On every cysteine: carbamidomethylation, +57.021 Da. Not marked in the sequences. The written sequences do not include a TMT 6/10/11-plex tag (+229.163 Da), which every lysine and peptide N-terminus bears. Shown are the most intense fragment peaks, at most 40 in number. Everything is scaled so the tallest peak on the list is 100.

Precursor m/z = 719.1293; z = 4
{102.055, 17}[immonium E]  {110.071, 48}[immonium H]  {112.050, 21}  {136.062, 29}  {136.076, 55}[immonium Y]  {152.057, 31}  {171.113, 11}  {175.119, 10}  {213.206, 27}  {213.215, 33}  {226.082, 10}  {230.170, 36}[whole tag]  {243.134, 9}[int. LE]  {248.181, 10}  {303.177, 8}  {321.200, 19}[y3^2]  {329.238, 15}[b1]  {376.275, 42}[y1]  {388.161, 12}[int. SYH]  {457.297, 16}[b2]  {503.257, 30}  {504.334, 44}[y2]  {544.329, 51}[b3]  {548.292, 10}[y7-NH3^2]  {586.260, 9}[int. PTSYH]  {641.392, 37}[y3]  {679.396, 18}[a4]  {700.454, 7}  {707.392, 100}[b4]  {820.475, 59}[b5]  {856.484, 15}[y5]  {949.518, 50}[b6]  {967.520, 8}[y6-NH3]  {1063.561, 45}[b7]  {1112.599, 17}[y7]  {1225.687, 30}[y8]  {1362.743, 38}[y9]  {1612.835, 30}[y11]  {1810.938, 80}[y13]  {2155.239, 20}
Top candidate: VQSYLENPTSYHLQQSQHQK
Estimated confidence: secure, 99%
Formula: C121[13C]8H199N33[15N]2O39
Monoisotopic mass: 2872.4873 Da
Error: +0.3 ppm
Explained intensity: 79%
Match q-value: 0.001
Precursor neutral mass: 2872.488 Da
Order not fixed by the main ion series: P8-T9, S10-Y11, S16-Q17

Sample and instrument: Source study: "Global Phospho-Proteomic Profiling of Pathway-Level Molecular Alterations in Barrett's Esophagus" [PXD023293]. organism=Homo sapiens. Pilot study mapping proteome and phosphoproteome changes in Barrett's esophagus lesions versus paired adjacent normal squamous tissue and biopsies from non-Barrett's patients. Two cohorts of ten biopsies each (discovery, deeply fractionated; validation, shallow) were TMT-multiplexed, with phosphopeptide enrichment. Sample conditions: material: esophageal biopsy; multiplexed: Barrett's esophagus, paired adjacent normal and non-Barrett's control biopsies. The sample was digested using trypsin. MS used: Q Exactive HF-X. Fragments with a clear isotope pattern were recalculated as singly charged ions.